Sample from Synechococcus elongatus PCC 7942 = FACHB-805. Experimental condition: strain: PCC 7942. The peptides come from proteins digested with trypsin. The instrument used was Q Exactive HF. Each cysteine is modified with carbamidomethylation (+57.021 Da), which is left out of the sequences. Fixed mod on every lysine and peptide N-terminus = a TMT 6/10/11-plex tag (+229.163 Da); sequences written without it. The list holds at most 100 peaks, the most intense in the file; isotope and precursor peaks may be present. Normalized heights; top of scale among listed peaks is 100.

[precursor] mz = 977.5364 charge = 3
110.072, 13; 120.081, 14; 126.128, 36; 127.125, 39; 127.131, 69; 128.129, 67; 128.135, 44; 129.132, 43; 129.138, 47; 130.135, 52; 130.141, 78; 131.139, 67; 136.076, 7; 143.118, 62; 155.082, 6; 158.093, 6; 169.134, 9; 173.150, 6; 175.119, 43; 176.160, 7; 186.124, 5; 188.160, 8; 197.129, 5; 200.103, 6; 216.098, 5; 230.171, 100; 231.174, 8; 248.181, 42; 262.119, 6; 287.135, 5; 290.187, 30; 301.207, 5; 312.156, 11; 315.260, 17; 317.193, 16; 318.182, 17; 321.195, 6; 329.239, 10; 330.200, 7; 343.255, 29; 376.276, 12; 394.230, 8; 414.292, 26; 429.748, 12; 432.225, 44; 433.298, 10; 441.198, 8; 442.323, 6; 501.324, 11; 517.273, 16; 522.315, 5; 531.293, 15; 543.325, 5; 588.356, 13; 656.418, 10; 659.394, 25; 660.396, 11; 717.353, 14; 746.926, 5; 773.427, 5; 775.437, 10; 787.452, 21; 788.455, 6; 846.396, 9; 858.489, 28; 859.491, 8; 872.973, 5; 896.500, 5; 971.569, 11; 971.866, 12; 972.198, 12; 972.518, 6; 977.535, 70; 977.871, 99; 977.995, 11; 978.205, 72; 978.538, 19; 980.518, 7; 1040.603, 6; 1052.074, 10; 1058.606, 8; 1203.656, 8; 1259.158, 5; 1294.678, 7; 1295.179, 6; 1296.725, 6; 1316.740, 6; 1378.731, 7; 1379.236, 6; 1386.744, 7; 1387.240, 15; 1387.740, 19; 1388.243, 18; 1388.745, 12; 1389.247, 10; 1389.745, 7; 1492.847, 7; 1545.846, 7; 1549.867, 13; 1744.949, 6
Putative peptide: LASSAQALSQAQTQLKEAEAEAAR
Estimated confidence: high
Modified residues: only the fixed ones | Molecular formula: C118[13C]8H214N34[15N]2O43 | Share of listed intensity explained: 69% | Cleavages seen: 18 of 23 | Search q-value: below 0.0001 | Source protein: ATP synthase subunit b (atpF, Q31RF3) | Species: Synechococcus elongatus | Measured neutral mass: 2929.587 Da | Order not shown by the fragments: A11-Q12, T13-Q14, A18-E19, A20-E21
Fragment matches: reporter ion (126.128), reporter ion (127.125), reporter ion (127.131), reporter ion (128.129), reporter ion (128.135), reporter ion (129.132), reporter ion (129.138), reporter ion (130.135), reporter ion (130.141), reporter ion (131.139), y1-NH3 (158.093), y1 (175.119), intact tag (230.171), intact tag isotope (231.174), int(SAQ) (287.135), a1 (315.260), y3 (317.193), b1 (343.255), b2 (414.292), b3 (501.324), y5 (517.273), b4 (588.356), b5 (659.394), b5 isotope (660.396), y7 (717.353), y12++ (773.427), b6 (787.452), b6 isotope (788.455), y8 (846.396), b7 (858.489), b7 isotope (859.491), y14++ (872.973), b8 (971.569), parent-NH3+++ (971.866), parent-NH3+++ isotope (972.198), parent+++ (977.535), parent+++ isotope (977.871), parent+++ 2nd isotope (978.205), parent+++ 3rd isotope (978.538), y16++ (980.518), b9-H2O (1040.603), b9 (1058.606), y9 (1203.656), y22++ (1259.158), y23++ (1294.678), y23++ isotope (1295.179), y10 (1316.740), y12 (1545.846), y14 (1744.949)